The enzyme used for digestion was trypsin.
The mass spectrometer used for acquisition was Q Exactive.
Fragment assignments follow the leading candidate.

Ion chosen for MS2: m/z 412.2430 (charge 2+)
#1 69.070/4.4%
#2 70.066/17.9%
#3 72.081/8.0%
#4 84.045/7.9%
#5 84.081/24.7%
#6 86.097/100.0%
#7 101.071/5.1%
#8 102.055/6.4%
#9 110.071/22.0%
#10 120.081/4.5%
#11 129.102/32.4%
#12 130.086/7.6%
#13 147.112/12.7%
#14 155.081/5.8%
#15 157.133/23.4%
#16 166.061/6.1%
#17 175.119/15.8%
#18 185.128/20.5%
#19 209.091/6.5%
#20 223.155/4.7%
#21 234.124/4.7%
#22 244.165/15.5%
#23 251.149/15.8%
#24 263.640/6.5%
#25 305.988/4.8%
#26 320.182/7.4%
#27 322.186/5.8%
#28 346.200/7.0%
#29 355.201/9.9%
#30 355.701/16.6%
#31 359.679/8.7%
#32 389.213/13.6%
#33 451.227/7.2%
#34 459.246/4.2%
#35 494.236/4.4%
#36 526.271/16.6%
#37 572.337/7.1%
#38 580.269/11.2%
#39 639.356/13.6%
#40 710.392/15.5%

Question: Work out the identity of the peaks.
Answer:
86.097 immonium L/I
129.102 y(1)-H2O+
84.081 immonium K-NH3
157.133 a(2)+
110.071 immonium H
185.128 b(2)+
355.701 y(6)++
526.271 y(4)+
251.149 internal LH
710.392 y(6)+
639.356 y(5)+
389.213 y(3)+
147.112 y(1)+
84.045 immonium Q-NH3
130.086 y(1)-NH3+
320.182 y(5)++
263.640 y(4)++
322.186 internal ALH
101.071 immonium Q
223.155 internal LH-CO

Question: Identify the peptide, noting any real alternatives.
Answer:
#1 IALHNQK 0.95

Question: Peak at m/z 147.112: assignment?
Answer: Ion y(1)+ is the peak at m/z 147.112: the last residue (K), charge 1+.

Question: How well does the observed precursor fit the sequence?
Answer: Theoretical m/z 412.2429; mass error +0.3 ppm.

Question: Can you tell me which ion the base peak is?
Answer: The ion observed at m/z 86.097 is immonium L/I. It represents the immonium ion of leucine or isoleucine.